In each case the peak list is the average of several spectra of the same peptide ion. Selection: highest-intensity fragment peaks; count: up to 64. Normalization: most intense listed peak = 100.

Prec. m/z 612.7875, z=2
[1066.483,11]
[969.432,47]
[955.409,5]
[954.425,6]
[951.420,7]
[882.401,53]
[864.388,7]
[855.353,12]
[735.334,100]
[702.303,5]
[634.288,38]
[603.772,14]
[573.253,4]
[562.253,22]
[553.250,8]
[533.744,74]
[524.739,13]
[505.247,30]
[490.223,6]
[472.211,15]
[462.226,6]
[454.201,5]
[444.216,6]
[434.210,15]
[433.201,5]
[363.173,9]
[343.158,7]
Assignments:
343.158 → b4
363.173 → y3
433.201 → internal-PSFT
434.210 → y4
462.226 → a5
472.211 → b5-H2O
490.223 → b5
505.247 → y5
524.739 → y10-H2O++
533.744 → y10++
553.250 → y11-H2O++
562.253 → y11++
573.253 → b6-H2O
603.772 → precursor-H2O++
634.288 → y6
702.303 → b7-H2O
735.334 → y7
864.388 → y8-H2O
882.401 → y8
951.420 → y9-H2O
969.432 → y9
1066.483 → y10
Proposed peptide: TGPSFTEAAMGR (firm)
Modified residues: none
Calculated monoisotopic mass: 1223.5605 Da
Matched intensity: 94%
Bond coverage: 9 of 11
Stretches of unproven order: M10-R12

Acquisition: Organism of origin: Zea mays. Fragmentation mode: CID.